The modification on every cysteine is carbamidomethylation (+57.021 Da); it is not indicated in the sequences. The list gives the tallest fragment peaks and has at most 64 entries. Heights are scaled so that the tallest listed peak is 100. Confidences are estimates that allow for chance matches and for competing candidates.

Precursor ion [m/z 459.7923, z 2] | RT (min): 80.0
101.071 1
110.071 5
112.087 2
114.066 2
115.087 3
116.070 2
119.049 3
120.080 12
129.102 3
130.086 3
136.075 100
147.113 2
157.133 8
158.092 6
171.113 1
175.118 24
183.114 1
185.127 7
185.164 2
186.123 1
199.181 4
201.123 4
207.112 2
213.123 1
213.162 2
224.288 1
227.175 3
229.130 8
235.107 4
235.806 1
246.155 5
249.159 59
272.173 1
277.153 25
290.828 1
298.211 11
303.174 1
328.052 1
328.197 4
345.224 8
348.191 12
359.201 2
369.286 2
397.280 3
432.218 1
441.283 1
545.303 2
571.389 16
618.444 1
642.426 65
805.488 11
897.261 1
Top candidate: LYAILVAR
Reliability: near certain
Other candidates: none found
Modified residues: none
Chemical formula: C44H75N11O10
Calculated monoisotopic mass: 917.5698 Da
Mass error: +0.2 ppm
Cleavages seen: 6 of 7
Measured neutral mass: 917.570 Da
Order taken from the database: none
Annotation:
ion	m/z
y_1	175.118
y_2	246.155
y_3	345.224
y_5	571.389
y_6	642.426
y_7	805.488
b_2	277.153
b_3	348.191
y_1-NH3	158.092
y_2-NH3	229.130
y_3-NH3	328.197
y_4-NH3	441.283
a_2	249.159
internal AI-CO	157.133
internal VA	171.113
internal AI	185.127
internal IL-CO	199.181
internal YA-CO	207.112
internal IL	227.175
internal YA	235.107
internal AIL	298.211
internal AILV	397.280
imm. R-NH3	112.087
imm. Y	136.075

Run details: The peptides come from proteins digested with trypsin. Spectra were acquired by HCD fragmentation; the instrument was Q Exactive.